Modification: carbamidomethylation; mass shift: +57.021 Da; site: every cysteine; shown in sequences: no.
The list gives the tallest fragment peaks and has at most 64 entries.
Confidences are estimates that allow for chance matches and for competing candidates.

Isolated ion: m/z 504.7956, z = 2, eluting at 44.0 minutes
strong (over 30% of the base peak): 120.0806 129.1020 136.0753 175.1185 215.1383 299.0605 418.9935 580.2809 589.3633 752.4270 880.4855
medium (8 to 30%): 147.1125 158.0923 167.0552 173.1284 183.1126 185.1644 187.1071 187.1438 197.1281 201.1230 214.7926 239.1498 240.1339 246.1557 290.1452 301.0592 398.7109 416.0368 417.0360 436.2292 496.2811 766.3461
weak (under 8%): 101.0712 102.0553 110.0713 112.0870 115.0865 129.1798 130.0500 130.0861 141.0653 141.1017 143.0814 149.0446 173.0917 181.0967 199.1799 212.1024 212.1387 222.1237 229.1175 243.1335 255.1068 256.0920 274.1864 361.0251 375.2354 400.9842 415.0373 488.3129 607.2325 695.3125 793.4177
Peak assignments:
752.4270 y6
175.1185 y1
880.4855 y7
136.0753 Imm-Y
589.3633 y5
240.1339 b2-NH3
496.2811 prec-NH3²⁺
239.1498 b2-H2O
158.0923 y1-NH3
101.0712 Imm-Q
274.1864 y2
112.0870 Imm-R-NH3
488.3129 y4
375.2354 y3
Candidate: KQYTLTVR
Match probability: 99%
Also possible: -
PTMs: none; Formula: C45H77N13O13; Precursor mass error: +0.3 ppm; Cleavages seen: 7 of 7; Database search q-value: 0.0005; Neutral mass: 1007.577 Da; Order taken from the database: none

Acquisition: Digestion was done with trypsin. The data come from Q Exactive HF.